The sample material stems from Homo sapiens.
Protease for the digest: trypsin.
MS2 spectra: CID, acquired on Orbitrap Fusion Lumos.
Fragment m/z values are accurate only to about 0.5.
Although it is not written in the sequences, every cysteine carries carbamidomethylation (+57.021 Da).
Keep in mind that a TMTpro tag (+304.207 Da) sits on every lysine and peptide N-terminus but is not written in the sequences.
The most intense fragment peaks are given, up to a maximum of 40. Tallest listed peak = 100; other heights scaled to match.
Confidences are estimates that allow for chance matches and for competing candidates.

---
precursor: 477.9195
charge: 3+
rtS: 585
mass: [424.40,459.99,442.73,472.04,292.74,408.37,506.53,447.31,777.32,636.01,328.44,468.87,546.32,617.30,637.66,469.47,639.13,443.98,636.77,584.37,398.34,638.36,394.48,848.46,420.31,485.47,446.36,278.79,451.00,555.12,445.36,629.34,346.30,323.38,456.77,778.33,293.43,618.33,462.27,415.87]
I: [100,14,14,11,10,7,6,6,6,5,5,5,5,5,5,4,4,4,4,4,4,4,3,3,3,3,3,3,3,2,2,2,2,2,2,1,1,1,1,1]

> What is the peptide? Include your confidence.
AAHACATVGNR, probability 0.99

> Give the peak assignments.
424.40 [y(8)^2], 472.04 [precursor-H2O^3], 292.74 [b(3)^2], 408.37 [b(5)^2], 447.31 [b(2)], 777.32 [y(7)], 546.32 [y(5)], 617.30 [y(6)], 584.37 [b(3)], 848.46 [y(8)], 445.36 [y(4)], 629.34 [b(10)^2], 778.33 [y(7) 13C], 618.33 [y(6) 13C]

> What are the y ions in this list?
y4, y5, y6, y7 and y8.

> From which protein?
Kelch domain-containing protein 2 (KLHDC2, Q9Y2U9), residues 219 to 229.

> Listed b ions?
b2, b3, b5 and b10.